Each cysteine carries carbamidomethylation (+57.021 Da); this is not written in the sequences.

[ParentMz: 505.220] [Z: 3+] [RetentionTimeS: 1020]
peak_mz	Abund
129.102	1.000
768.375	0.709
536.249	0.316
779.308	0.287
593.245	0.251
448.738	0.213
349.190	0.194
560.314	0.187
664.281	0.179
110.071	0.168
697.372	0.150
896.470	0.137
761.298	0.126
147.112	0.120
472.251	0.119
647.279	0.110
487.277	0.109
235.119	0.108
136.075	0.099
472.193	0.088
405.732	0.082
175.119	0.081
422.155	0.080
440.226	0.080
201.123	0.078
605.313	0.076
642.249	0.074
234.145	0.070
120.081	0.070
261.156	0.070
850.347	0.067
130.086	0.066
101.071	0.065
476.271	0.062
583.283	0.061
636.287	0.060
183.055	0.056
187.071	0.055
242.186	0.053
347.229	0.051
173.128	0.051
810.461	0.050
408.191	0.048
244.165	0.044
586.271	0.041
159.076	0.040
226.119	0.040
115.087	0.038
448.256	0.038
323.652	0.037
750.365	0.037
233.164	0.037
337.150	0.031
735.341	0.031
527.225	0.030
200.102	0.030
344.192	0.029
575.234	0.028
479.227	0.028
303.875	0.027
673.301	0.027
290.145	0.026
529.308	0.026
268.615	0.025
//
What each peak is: 101.07 [imm(Q)], 110.07 [imm(H)], 120.08 [imm(F)], 129.10 [y1-H2O], 130.09 [y1-NH3], 147.11 [y1], 235.12 [b2], 261.16 [y2], 268.62 [b5^2], 344.19 [y3-CH4SO], 408.19 [y3], 472.25 [y5-CH4SO], 479.23 [y4], 527.23 [int. PGD[Dehydrated]FGA], 536.25 [y5], 575.23 [b6-H2O], 593.25 [b6], 636.29 [a7], 647.28 [y6-NH3], 664.28 [b7], 735.34 [y7], 761.30 [b8-H2O], 779.31 [b8], 850.35 [b9]
Top candidate: HPGD[Dehydrated]FGADAQGAM[Oxidation]NK, probability 85%; or something unlisted, probability 15%
Modified residues: dehydration on D4 and oxidation on M13
Elemental formula: C63H92N20O22S
Calculated mass: 1512.6416 Da
Bonds covered: 11 of 14
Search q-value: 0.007
Source protein: Myoglobin (MB, P02144)
Taxon: Homo sapiens

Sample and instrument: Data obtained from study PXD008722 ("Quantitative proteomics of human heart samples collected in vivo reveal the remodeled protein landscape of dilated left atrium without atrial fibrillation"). The sample was sourced from Homo sapiens. Recorded for this sample: material: right atrium biopsy; clinical group: mitral valve regurgitation; fraction: 1. Digestion was done with trypsin. MS2 spectra: HCD, acquired on Q Exactive.